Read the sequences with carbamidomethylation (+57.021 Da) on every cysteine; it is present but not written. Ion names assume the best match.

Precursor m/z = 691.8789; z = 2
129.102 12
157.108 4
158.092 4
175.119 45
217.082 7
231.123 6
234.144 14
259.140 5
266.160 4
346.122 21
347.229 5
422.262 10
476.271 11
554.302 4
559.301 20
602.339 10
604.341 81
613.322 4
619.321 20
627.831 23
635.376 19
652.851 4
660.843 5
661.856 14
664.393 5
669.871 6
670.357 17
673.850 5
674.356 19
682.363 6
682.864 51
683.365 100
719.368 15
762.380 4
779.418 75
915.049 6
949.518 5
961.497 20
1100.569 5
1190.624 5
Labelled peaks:
mz,ion
175.119,y1
604.341,y6
719.368,y7
961.497,y9
559.301,y10^2+
627.831,y11^2+
266.160,b2
422.262,b3
664.393,b5
779.418,b6
949.518,b8
554.302,b10^2+
157.108,y1-H2O
158.092,y1-NH3
259.140,y2-NH3
1100.569,y10-NH3
619.321,y11-NH3^2+
762.380,b6-NH3
1190.624,b11-H2O
682.864,precursor-H2O^2+
683.365,precursor-NH3^2+
ID: KHRLEDAVSATR
Conf.: 99%
Elemental formula: C57H99N21O19
Precursor error: +0.5 ppm
Explained intensity: 73%
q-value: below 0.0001
Residues the ladder does not order: L4-E5, A7-V8, S9-A10

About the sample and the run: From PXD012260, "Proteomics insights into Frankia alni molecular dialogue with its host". The sample was sourced from Frankia alni ACN14a. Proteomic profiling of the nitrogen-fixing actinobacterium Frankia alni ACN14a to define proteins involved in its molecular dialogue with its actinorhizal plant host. Recorded for this sample: strain: ACN14a. Proteins were cut into peptides with trypsin. Measured on Q Exactive.